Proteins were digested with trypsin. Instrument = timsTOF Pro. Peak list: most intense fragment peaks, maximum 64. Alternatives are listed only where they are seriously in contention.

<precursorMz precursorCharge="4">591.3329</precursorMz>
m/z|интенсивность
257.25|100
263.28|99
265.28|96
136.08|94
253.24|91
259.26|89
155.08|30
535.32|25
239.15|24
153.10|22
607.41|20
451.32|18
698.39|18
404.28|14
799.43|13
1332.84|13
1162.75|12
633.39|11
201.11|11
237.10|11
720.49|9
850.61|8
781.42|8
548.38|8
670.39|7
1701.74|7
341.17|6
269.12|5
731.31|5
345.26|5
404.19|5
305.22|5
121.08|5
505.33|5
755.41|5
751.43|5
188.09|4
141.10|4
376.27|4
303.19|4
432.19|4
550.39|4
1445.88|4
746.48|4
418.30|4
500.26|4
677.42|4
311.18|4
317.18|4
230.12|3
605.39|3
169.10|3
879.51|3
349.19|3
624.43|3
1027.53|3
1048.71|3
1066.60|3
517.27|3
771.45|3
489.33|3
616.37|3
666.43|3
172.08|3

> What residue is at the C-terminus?
The residue is lysine (K).

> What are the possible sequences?
(tmtpro)-VMYTPMAPGNYLIGVK(tmtpro)
P(correct): 0.99

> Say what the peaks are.
immonium Y 136.08
b(2) 535.32
y(3) 607.41
y(1) 451.32
b(3) 698.39
b(1) 404.28
b(4) 799.43
y(4) 720.49
b(4)-H2O 781.42
a(3) 670.39
PGN internal 269.12
PGNY internal 432.19
y(2) 550.39
b(6) 1027.53

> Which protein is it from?
Filamin, beta (Flnb, G3HFM4), residues 2440 to 2455 (other genes whose proteins hold it: 1).

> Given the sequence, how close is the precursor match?
Theoretical m/z 591.3344; mass error -2.6 ppm.